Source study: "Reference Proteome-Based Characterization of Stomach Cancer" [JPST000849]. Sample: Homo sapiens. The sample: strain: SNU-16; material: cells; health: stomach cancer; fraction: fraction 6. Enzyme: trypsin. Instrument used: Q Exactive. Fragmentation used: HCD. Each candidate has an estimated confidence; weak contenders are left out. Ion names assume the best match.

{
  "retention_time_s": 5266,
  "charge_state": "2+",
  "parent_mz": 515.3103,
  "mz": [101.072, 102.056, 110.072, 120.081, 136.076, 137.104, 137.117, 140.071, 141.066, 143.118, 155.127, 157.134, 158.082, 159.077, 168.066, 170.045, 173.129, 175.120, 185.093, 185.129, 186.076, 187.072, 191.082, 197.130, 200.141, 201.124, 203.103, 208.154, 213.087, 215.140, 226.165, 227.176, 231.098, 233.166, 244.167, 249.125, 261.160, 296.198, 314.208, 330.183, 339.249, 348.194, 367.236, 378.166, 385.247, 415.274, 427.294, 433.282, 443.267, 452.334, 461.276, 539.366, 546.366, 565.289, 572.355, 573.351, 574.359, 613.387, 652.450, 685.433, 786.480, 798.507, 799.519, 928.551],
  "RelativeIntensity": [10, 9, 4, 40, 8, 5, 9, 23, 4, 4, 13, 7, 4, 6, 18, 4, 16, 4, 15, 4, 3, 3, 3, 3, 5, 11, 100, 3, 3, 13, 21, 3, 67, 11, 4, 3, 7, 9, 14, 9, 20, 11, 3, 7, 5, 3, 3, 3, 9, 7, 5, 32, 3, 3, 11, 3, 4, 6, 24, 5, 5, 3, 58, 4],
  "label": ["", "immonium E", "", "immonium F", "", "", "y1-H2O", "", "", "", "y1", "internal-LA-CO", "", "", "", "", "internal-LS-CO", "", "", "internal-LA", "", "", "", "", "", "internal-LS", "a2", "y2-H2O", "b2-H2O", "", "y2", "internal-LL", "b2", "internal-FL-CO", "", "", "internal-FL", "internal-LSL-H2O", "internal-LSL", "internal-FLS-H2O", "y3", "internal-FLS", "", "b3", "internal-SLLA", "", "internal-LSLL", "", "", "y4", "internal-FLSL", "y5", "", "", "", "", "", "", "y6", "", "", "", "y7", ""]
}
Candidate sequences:
  TEFLSLLAK(+8) (prob. 0.99)
Formula: C42[13C]6H80N8[15N]2O14 | Theoretical neutral mass: 1028.5997 Da | Error: +6.1 ppm | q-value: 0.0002 | Protein: Unconventional myosin-Ie (MYO1E, Q12965) | Organism: Homo sapiens | Neutral mass: 1028.606 Da